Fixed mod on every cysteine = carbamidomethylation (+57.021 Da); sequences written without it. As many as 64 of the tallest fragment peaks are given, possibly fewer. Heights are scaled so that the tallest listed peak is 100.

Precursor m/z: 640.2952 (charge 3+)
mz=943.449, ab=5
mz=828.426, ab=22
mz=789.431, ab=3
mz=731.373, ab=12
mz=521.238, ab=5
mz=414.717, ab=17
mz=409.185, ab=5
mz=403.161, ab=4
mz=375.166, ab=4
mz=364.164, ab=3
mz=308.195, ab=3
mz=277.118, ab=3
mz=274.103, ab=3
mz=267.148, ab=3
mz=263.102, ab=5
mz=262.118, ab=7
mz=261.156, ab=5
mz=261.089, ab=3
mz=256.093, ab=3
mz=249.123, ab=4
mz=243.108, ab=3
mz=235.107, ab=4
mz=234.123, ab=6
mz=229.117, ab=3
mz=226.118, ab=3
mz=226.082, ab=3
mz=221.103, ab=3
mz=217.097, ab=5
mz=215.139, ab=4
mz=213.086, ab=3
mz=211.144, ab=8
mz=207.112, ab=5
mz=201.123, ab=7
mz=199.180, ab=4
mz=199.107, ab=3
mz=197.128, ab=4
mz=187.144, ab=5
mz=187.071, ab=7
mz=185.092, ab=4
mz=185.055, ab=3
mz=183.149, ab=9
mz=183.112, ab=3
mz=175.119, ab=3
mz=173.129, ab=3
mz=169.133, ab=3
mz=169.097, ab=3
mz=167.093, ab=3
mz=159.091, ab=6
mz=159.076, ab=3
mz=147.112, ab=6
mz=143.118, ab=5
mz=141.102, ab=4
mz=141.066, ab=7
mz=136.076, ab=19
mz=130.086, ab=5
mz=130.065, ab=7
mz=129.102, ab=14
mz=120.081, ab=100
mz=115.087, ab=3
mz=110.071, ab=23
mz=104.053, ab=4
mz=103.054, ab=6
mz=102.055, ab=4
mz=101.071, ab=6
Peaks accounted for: 147.112 [y1] | 261.156 [y2] | 521.238 [y4] | 731.373 [y6] | 828.426 [y7] | 414.717 [y7 2+] | 943.449 [y8] | 187.071 [b2] | 274.103 [b3] | 129.102 [y1-H2O] | 130.086 [y1-NH3] | 256.093 [b3-H2O] | 403.161 [b4-H2O] | 159.076 [a2] | 183.149 [internal-PL-CO] | 185.092 [internal-DP-CO] | 207.112 [internal-SF-CO] | 211.144 [internal-PL] | 213.086 [internal-DP] | 217.097 [internal-SF-H2O] | 234.123 [internal-FN-CO] | 235.107 [internal-SF] | 261.089 [internal-ME] | 262.118 [internal-FN] | 263.102 [internal-FD] | 308.195 [internal-PPL] | 409.185 [internal-FFN] | 102.055 [imm. E] | 104.053 [imm. M] | 120.081 [imm. F]
Call: ADSFFNFFDPPLMENK [near certain]
PTMs: none | Elemental formula: C90H123N19O26S | Error: +1.6 ppm | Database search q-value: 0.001

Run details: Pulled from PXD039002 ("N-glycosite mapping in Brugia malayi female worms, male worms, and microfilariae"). The biological material was derived from Brugia malayi. Digestion was done with trypsin. The instrument was Q Exactive, and the fragmentation method was HCD.